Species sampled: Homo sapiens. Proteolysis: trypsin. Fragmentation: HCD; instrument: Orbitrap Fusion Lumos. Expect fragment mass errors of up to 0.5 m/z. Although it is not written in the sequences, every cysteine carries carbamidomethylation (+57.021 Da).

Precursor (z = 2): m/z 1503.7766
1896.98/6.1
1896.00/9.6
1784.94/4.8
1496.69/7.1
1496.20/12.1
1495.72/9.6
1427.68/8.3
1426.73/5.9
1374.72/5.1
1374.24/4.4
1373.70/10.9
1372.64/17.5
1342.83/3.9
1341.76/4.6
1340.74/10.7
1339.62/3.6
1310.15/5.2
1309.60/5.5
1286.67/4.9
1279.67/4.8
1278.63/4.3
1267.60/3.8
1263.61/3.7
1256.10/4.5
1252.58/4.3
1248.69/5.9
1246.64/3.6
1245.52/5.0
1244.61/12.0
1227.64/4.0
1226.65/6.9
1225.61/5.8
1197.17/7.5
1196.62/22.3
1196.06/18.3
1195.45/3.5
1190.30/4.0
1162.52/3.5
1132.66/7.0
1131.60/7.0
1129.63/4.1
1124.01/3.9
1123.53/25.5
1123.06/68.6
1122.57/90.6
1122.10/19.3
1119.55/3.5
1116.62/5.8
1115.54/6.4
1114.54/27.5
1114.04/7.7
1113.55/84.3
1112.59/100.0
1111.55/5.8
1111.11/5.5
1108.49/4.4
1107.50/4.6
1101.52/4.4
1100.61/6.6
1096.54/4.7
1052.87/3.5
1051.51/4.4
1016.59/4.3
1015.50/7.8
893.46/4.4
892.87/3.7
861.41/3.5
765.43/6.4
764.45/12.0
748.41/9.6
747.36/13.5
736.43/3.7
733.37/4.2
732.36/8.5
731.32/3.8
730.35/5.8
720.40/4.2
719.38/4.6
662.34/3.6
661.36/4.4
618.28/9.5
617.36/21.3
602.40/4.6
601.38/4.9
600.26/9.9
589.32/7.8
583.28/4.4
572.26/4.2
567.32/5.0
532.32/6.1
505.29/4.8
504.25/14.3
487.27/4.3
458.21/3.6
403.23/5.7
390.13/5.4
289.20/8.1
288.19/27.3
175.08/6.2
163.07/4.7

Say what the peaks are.
175.08 -> y1 +R, 288.19 -> y2 +L, 403.23 -> y3 +D, 532.32 -> y4 +E, 661.36 -> y5 +E, 732.36 -> y6 +A, 1015.50 -> y9 +PSV, 1112.59 -> y10 +P, 1225.61 -> y11 +I, 1339.62 -> y12 +N, 1426.73 -> y13 +S, 1122.57 -> y21(2+), 1196.06 -> y22(2+) +F, 390.13 -> b3 +NFQ, 504.25 -> b4 +N, 617.36 -> b5 +I, 764.45 -> b6 +F, 861.41 -> b7 +P, 1116.62 -> b10 +PSA, 487.27 -> b4-NH3, 600.26 -> b5-NH3, 747.36 -> b6-NH3, 589.32 -> a5, 736.43 -> a6, 1495.72 -> parent-NH3(2+), 505.29 -> b4 isotope, 601.38 -> b5-NH3 isotope, 618.28 -> b5 isotope, 733.37 -> y6 isotope, 765.43 -> b6 isotope, 1016.59 -> y9 isotope, 1113.55 -> y10 isotope

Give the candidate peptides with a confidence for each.
1. NFQNIFPPSATLHLSNIPPSVAEEDLR, probability 99%

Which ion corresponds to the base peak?
m/z 1112.59: y10, the last 10 residues (PPSVAEEDLR), charge 1+.